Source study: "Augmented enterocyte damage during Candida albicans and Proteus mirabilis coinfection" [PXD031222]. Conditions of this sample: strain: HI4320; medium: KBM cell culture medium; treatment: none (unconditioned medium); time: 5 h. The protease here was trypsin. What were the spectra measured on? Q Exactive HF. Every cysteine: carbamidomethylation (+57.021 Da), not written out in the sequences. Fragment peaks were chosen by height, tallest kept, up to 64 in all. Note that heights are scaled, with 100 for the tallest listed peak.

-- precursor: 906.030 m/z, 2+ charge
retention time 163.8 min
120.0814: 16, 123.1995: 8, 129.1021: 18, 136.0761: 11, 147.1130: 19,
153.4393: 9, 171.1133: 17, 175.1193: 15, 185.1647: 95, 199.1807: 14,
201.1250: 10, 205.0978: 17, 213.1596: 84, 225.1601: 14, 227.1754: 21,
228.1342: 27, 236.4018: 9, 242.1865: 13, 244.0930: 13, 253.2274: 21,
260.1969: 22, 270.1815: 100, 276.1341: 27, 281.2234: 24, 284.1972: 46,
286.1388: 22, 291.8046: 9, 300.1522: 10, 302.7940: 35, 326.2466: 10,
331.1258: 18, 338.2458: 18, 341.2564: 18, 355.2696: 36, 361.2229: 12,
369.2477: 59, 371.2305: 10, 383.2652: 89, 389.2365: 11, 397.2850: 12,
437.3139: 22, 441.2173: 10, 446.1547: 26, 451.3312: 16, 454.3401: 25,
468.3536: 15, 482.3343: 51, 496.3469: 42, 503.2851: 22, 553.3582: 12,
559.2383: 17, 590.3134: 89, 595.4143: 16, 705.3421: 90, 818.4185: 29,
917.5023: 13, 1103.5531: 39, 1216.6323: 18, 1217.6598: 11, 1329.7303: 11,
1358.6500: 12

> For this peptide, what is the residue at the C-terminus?
Lysine (K)

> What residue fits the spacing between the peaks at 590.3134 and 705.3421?
Gap of 115.0287 observed, consistent with residue mass 115.0269 for asparagine (N) with deamidation.

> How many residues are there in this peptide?
It contains 17 residues.

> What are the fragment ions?
y_1 +K 147.1130
y_2 +L 260.1969
y_3 +E 389.2365
y_4 +N 503.2851
y_5 +S 590.3134
y_6 +N[Deamidated] 705.3421
y_7 +I 818.4185
y_8 +V 917.5023
y_10 +GE 1103.5531
y_11 +L 1216.6323
y_12 +L 1329.7303
b_2 +VI 213.1596
b_4 +VG 369.2477
b_5 +L 482.3343
b_6 +L 595.4143
y_1-H2O 129.1021
y_2-H2O 242.1865
y_3-H2O 371.2305
a_2 185.1647
a_4 341.2564
a_5 454.3401
internal GL 171.1133
internal LL-CO 199.1807
internal LL 227.1754
internal NE 244.0930
internal IVG 270.1815
internal GLL 284.1972
internal GEV 286.1388
internal SNE 331.1258
internal IVGL 383.2652
internal N[Deamidated]SNE 446.1547

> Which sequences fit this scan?
VIVGLLLGEVIN[Deamidated]SNELK - 98%

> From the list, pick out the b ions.
b2, b4, b5 and b6.